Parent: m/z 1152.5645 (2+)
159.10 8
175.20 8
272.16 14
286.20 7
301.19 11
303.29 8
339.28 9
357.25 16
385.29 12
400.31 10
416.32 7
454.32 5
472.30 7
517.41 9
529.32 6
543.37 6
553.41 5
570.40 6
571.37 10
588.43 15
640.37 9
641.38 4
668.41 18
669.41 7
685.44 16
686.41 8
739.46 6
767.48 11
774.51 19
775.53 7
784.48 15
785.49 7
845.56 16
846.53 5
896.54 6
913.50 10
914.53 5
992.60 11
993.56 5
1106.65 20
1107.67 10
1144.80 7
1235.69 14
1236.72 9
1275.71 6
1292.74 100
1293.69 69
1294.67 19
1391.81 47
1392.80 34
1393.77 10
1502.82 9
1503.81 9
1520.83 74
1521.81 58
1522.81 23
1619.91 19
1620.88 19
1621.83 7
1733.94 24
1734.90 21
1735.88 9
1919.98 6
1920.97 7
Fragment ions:
- 175.20: y1 +R
- 303.29: y2 +Q
- 416.32: y3 +L
- 517.41: y4 +T
- 588.43: y5 +A
- 774.51: y7 +GE
- 845.56: y8 +A
- 992.60: y9 +F
- 1106.65: y10 +N
- 1235.69: y11 +E
- 1292.74: y12 +G
- 1391.81: y13 +V
- 1520.83: y14 +E
- 1619.91: y15 +V
- 1733.94: y16 +N
- 1919.98: y17 +W
- 272.16: b3 +VDG
- 385.29: b4 +I
- 571.37: b5 +W
- 685.44: b6 +N
- 784.48: b7 +V
- 913.50: b8 +E
- 286.20: y2-NH3
- 570.40: y5-H2O
- 1275.71: y12-NH3
- 1503.81: y14-NH3
- 553.41: b5-H2O
- 668.41: b6-NH3
- 767.48: b7-NH3
- 896.54: b8-NH3
- 357.25: a4
- 543.37: a5
- 1502.82: y14-H2O or a14
- 159.10: immonium W
- 669.41: b6-NH3 M+1
- 686.41: b6 M+1
- 775.53: y7 M+1
- 785.49: b7 M+1
- 846.53: y8 M+1
- 914.53: b8 M+1
- 993.56: y9 M+1
- 1107.67: y10 M+1
- 1236.72: y11 M+1
- 1293.69: y12 M+1
- 1392.80: y13 M+1
- 1521.81: y14 M+1
- 1620.88: y15 M+1
- 1734.90: y16 M+1
- 1920.97: y17 M+1
Ranking:
1. VDGIWNVEVGENFAGEATLQR | 0.99
Molecular formula: C101H154N28O34
Monoisotopic mass: 2303.1182 Da
Mass error: -1.6 ppm
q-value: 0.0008

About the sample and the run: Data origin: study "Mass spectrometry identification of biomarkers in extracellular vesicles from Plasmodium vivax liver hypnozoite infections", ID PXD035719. Sample details: material: plasma extracellular vesicles. Proteolysis was carried out with trypsin. Spectra from Orbitrap Fusion Lumos, fragmentation method HCD. Fragment tolerance: 0.5 m/z.